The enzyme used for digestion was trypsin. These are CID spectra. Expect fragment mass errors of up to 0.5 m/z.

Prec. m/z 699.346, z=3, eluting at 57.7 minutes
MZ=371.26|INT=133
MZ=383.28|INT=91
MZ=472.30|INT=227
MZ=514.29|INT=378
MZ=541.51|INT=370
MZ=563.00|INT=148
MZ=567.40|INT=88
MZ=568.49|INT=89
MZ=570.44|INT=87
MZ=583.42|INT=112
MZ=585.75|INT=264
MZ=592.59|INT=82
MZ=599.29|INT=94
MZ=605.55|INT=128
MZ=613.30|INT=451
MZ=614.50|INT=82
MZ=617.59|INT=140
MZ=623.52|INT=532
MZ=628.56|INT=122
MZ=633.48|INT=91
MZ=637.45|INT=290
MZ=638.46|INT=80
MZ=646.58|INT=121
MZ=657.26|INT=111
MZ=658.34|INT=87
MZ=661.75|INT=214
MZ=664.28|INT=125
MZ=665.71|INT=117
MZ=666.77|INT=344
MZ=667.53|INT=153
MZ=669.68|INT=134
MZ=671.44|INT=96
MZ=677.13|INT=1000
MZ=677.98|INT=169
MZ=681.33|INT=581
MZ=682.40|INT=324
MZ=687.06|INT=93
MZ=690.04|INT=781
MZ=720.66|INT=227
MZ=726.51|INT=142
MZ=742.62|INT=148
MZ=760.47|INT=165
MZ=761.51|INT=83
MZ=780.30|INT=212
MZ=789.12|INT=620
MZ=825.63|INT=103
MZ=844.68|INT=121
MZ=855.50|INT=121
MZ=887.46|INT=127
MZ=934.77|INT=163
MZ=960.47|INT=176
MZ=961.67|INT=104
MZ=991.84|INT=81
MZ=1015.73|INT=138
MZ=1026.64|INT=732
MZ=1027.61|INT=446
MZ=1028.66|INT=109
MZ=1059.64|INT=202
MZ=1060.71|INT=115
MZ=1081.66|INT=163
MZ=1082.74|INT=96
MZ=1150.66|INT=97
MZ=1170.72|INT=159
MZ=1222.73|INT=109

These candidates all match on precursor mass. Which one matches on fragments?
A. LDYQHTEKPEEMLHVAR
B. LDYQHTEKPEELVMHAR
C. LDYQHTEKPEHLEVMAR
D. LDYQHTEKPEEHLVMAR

Candidate B: LDYQHTEKPEELVMHAR. Series b and y, matched ions: 14 for A, 18 for B, 14 for C and 14 for D.

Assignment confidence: secure
Peaks accounted for: b11-18^2+ = 677.13; y13^2+ = 789.12; y15^3+ = 623.52; y5 = 613.30; y4 = 514.29; y9^2+ = 541.51; y12^2+ = 720.66; y15^2+ = 934.77; y9 = 1081.66; b12^2+ = 742.62; y6 = 726.51; y10^2+ = 605.55; b7 = 887.46; y7 = 855.50; b5 = 657.26; y9 isotope = 1082.74; y3 = 383.28